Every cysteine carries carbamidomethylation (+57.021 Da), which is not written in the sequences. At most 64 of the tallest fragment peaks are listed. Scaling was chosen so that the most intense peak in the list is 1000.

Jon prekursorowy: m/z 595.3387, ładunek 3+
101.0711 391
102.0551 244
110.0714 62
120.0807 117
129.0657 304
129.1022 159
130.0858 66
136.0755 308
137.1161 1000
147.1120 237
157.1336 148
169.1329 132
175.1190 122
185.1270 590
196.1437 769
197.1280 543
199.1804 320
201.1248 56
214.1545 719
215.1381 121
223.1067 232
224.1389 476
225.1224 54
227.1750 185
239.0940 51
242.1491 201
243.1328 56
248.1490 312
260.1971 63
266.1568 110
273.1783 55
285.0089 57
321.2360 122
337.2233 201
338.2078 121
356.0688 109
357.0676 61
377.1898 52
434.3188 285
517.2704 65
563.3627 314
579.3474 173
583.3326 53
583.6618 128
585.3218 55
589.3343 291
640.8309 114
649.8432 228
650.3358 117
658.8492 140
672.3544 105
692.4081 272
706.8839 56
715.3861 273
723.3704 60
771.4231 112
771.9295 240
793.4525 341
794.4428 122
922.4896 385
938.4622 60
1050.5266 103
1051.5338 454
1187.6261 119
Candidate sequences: {"QIILEK[+8.0142]EETEELK[+8.0142]R[+10.0083]": "99%"}
Chemical formula: C58[13C]18H132N12[15N]8O27
Calculated monoisotopic mass: 1782.9937 Da
Explained intensity: 60%
Taxon: Homo sapiens
Order not shown by the fragments: Q1-I2
Marked peaks: y1 at 185.1270 | y2 at 321.2360 | y3 at 434.3188 | y4 at 563.3627 | y5 at 692.4081 | y6 at 793.4525 | y7 at 922.4896 | y8 at 1051.5338 | y9 at 1187.6261 | y10++ at 658.8492 | y11++ at 715.3861 | y12++ at 771.9295 | b2 at 242.1491 | y4-H2O++ at 273.1783 | y8-H2O++ at 517.2704 | y9-H2O++ at 585.3218 | y10-H2O++ at 649.8432 | y10-NH3++ at 650.3358 | y11-NH3++ at 706.8839 | b2-H2O at 224.1389 | b2-NH3 at 225.1224 | b3-H2O at 337.2233 | b3-NH3 at 338.2078 | b5-H2O at 579.3474 | b12-H2O++ at 723.3704 | a1 at 101.0711 | a2 at 214.1545 | parent-H2O+++ at 589.3343 | internal II-CO at 199.1804 | internal LE-CO at 215.1381 | internal II at 227.1750 | internal LE at 243.1328 | internal EK[+8.0142]-H2O at 248.1490 | internal EK[+8.0142] at 266.1568 | Imm-E at 102.0551

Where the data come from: The origin of the sample is Homo sapiens. The sample: strain: HEK293T; material: nuclear extract pull-down; extract: mononucleosome pull-down, in-gel digest; bait: H2AK119ub1 mononucleosome and unmodified H2A mononucleosome mixed. Digestion was done with trypsin. MS/MS on Q Exactive, fragmentation by HCD.